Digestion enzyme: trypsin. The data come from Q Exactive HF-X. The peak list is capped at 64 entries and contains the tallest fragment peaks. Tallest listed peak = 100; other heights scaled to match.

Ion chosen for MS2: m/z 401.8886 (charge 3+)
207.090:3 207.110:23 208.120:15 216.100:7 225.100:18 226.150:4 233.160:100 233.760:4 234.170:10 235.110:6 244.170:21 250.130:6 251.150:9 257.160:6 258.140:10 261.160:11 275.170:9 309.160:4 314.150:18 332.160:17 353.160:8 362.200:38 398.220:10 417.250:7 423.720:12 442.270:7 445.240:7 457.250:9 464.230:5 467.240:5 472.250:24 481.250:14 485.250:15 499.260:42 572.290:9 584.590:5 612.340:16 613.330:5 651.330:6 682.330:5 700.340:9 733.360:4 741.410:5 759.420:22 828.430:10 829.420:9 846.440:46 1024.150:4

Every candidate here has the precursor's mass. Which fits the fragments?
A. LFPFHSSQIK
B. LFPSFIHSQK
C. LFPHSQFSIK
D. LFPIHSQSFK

It's B: LFPSFIHSQK.

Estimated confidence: 99%
Matched peaks: a2 at 233.160, y7 at 846.440, y4 at 499.260, y3 at 362.200, y8++ at 472.250, y6 at 759.420, internal-FPS-H2O at 314.150, internal-FPS at 332.160, y5 at 612.340, internal-SFIH at 485.250, y4-H2O at 481.250, y7++ at 423.720, b2 at 261.160, y7-H2O at 828.430, y2-NH3 at 258.140, internal-IH at 251.150, y7-NH3 at 829.420, y2 at 275.170, b4 at 445.240, y4++ at 250.130, y2-H2O at 257.160, y6-H2O at 741.410